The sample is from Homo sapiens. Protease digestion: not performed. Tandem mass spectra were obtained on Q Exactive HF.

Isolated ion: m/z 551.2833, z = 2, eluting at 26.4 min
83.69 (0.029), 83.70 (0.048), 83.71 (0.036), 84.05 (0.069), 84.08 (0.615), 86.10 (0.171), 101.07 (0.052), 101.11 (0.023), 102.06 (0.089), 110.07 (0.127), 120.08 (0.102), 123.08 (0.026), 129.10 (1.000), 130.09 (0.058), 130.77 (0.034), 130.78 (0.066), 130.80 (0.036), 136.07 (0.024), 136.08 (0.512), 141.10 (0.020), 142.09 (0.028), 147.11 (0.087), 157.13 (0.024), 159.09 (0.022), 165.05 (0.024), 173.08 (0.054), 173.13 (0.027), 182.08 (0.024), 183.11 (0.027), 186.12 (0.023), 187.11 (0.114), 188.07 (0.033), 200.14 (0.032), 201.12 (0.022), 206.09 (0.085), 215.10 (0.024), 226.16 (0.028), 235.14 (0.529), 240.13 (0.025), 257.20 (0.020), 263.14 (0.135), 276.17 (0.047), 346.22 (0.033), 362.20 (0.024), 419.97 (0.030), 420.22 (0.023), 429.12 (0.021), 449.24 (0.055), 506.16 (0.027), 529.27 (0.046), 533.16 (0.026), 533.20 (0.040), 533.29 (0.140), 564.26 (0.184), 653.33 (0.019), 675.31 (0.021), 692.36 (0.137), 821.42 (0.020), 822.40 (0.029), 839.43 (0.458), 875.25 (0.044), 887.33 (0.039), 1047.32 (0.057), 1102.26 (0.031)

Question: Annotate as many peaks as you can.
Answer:
  147.11 y1 +K
  362.20 y3 +SQ
  449.24 y4 +S
  564.26 y5 +D
  692.36 y6 +K
  839.43 y7 +F
  420.22 y7++
  263.14 b2 +YV
  653.33 b5 +FKD
  129.10 y1-H2O
  130.09 y1-NH3
  821.42 y7-H2O
  822.40 y7-NH3
  235.14 a2
  84.05 Imm-Q-NH3
  84.08 Imm-K-NH3
  101.07 Imm-Q
  101.11 Imm-K
  120.08 Imm-F
  136.08 Imm-Y

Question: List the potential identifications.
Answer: YVFKDSSQK [very strong]